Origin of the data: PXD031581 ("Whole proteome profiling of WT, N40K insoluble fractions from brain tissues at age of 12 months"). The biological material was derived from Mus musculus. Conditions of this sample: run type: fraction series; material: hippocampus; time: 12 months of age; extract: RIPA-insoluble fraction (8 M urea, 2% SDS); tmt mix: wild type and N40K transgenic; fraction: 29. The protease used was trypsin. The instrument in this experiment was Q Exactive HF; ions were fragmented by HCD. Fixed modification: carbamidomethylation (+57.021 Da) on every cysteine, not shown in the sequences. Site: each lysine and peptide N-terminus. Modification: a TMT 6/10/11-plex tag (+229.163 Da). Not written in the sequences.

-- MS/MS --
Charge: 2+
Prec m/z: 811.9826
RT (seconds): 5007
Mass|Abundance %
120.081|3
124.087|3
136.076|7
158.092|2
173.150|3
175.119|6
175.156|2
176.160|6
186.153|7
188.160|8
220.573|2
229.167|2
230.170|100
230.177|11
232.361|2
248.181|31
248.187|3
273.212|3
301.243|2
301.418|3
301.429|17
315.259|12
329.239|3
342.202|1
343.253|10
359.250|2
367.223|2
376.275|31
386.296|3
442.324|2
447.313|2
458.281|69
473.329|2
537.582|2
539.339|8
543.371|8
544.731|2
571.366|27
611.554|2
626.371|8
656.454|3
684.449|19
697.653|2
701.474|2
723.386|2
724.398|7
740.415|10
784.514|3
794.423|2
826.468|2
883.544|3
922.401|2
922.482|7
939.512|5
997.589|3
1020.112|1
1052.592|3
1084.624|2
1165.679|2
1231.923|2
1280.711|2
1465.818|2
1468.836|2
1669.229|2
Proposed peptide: LDLLQANSYK
Chance of being right: 99%
Monoisotopic mass: 1621.9445 Da; Precursor mass error: +3.8 ppm; Matched intensity: 68%; Backbone bonds with an ion: 8 of 9; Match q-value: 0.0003; Protein: Nostrin (Nostrin, Q6WKZ7); Taxon: Mus musculus
Peaks accounted for: y1 376.275, y2 539.339, y3 626.371, y4 740.415, y6 939.512, y7 1052.592, y8 1165.679, y9 1280.711, b1 343.253, b2 458.281, b3 571.366, b4 684.449, b6 883.544, b7 997.589, b8 1084.624, y1-NH3 359.250, y4-NH3 723.386, y5-NH3 794.423, y6-NH3 922.482, a1 315.259, a3 543.371, a4 656.454, int DLL 342.202, imm Y 136.076, whole tag 230.170